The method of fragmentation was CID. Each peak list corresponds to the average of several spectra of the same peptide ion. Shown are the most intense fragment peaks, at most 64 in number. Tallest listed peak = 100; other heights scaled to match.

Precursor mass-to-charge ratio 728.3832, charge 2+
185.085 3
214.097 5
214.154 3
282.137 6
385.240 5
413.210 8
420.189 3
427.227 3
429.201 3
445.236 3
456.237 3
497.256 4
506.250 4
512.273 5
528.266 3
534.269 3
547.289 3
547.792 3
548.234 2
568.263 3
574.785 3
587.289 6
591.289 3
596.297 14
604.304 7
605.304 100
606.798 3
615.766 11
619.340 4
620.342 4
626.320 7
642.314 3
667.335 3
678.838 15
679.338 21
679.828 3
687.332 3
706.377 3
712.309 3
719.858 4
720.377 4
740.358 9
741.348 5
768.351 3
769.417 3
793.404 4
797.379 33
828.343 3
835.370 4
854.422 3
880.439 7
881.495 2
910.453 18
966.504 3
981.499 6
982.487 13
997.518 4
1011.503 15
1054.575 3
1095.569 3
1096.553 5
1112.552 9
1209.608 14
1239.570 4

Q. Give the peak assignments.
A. 413.21 y4 | 427.23 b4-H2O | 429.20 int. NNVT | 445.24 b4 | 497.26 y10-H2O(2+) | 506.25 y10(2+) | 512.27 y5 | 528.27 b5-H2O | 596.30 y12-H2O(2+) | 605.30 y12(2+) | 626.32 y6 | 678.84 y13(2+) | 679.34 y13(2+) M+1 | 679.83 y13(2+) M+2 | 719.86 prec-NH3(2+) | 740.36 y7 | 797.38 y8 | 910.45 y9 | 1011.50 y10 | 1112.55 y11 | 1209.61 y12

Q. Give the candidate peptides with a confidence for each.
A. VFPTTIGNNVTVGH
Probability correct: 99%

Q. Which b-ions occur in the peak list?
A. b4.

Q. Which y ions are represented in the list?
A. y4, y5, y6, y7, y8, y9, y10, y11, y12 and y13.

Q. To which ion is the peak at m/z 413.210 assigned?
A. m/z: 413.210 | Ion: y4 | Description: the last 4 residues (TVGH), charge 1+

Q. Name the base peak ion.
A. Assignment for m/z 605.304: y12(2+), i.e. the last 12 residues (PTTIGNNVTVGH), charge 2+.